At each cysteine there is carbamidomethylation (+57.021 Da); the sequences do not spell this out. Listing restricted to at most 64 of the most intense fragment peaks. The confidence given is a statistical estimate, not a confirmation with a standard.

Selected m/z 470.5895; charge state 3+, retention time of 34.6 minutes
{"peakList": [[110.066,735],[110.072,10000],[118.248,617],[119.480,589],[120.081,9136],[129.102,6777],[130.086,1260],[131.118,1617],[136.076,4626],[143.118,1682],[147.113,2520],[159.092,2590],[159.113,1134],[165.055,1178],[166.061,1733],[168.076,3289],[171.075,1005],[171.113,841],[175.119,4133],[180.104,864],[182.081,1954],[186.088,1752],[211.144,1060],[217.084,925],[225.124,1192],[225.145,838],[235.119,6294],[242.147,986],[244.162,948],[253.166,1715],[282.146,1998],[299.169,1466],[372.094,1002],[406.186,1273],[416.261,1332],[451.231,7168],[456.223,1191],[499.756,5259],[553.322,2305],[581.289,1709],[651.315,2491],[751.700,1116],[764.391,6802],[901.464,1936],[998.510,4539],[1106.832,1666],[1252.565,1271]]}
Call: IQGIPHLRPSEY
Conf.: 0.99
Elemental formula: C64H100N18O18; Calculated mass: 1408.7463 Da; Precursor error: +0.3 ppm; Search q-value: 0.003; Cleavage: one end was not made by the enzyme; Residues the ladder does not order: I1-Q2, R8-E11
Annotated peaks: y1 182.081, y5 651.315, y6 764.391, y7 901.464, y7++ 451.231, y8 998.510, y8++ 499.756, b2 242.147, b3 299.169, b2-NH3 225.124, b3-NH3 282.146, int(GI-CO) 143.118, int(GI) 171.113, int(QG) 186.088, int(IP) 211.144, int(SE) 217.084, int(PH) 235.119, H immonium 110.072, Y immonium 136.076

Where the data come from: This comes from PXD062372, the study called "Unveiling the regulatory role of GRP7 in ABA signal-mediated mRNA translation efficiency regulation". organism=Arabidopsis thaliana. The study examines how abscisic acid signalling regulates mRNA translation efficiency in Arabidopsis through the RNA-binding proteins GRP7 and GRP8. In this proteomics part, FLAG-tagged ribosomal protein eL18 was immunoprecipitated from transgenic seedlings to identify ribosome-associated proteins, with wild-type Col-0 seedlings as the negative control. Conditions of this sample: material: seedlings, 3 days old; strain: Col-0; genotype: pACTIN2::FLAG-eL18y transgenic; extract: anti-FLAG immunoprecipitate; method: in-gel digest, nanoLC-MS/MS Q Exactive. Digest: trypsin. The spectra were recorded with HCD fragmentation.